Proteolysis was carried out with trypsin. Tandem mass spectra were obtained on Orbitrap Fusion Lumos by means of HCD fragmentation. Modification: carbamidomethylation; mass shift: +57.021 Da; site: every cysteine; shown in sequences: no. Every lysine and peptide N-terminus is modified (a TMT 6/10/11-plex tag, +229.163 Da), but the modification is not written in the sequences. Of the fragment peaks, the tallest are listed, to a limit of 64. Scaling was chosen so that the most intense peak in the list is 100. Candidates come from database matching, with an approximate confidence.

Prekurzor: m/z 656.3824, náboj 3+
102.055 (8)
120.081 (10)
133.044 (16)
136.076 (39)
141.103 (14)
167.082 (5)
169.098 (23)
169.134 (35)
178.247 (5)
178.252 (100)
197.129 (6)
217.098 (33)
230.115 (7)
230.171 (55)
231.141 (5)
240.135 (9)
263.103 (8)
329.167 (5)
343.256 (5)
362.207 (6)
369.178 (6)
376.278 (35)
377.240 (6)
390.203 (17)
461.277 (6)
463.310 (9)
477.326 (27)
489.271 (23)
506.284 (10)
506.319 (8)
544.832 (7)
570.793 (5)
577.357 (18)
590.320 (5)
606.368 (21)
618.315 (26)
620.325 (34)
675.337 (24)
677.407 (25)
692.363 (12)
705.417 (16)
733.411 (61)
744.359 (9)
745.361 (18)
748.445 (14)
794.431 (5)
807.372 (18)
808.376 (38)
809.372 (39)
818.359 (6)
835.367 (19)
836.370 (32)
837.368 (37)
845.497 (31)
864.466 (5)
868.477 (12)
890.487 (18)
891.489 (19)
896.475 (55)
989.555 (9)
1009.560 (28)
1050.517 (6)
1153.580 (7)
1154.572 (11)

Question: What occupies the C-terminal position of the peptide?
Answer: Lysine, symbol K.

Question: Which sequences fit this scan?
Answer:
1. FENLYLLPAAQ[+0.9840]TK, probability 99%

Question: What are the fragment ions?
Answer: 733.411 b4 | 230.171 tag ion | 896.475 b5 | 136.076 immonium Y | 376.278 y1 | 620.325 b3 | 845.497 y6 | 1009.560 b6 | 477.326 y2 | 677.407 y4 | 606.368 y3 | 705.417 a4 | 748.445 y5 | 868.477 a5 | 506.284 b2 | 120.081 immonium F | 240.135 PAA internal | 102.055 immonium E | 377.240 b1 | 369.178 PAAQ[+0.9840] internal

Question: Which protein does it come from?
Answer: Septum site-determining protein MinD (Dhaf_4346, B8FUT1), residues 80 to 92.

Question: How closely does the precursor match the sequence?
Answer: The theoretical m/z is 656.3800, which gives an error of +3.7 ppm.

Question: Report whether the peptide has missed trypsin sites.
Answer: No.